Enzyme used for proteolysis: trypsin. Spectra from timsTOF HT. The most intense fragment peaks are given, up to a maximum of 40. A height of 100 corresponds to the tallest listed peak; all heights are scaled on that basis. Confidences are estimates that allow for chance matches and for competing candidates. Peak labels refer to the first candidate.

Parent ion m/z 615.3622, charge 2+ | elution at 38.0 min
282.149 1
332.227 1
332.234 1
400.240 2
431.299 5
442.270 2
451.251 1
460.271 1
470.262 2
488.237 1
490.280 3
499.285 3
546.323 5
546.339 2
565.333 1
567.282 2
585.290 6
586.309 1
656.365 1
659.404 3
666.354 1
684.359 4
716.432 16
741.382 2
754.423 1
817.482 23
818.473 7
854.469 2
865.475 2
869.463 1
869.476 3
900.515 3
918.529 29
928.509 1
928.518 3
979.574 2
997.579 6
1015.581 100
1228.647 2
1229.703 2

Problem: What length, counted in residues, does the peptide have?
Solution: Residues: 12.

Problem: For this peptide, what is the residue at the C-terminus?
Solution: Lysine (K)

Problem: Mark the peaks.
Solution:
* 332.227 = y3
* 431.299 = y4
* 546.323 = y5
* 659.404 = y6
* 716.432 = y7
* 817.482 = y8
* 918.529 = y9
* 1015.581 = y10
* 400.240 = y8-H2O^2+
* 900.515 = y9-H2O
* 451.251 = y9-NH3^2+
* 997.579 = y10-H2O
* 499.285 = y10-H2O^2+
* 470.262 = internal-PTTGI
* 585.290 = internal-PTTGID

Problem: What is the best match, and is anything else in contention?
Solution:
- TLPTTGIDVGKK | 0.99

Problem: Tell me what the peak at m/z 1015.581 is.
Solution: The ion observed at m/z 1015.581 is y10. It represents the last 10 residues (PTTGIDVGKK), charge 1+.

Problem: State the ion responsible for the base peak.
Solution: The peak at m/z 1015.581 is y10: the last 10 residues (PTTGIDVGKK), charge 1+.

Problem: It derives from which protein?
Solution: Uncharacterized protein (D1632_06705, A0A3M7L999), residues 151 to 162.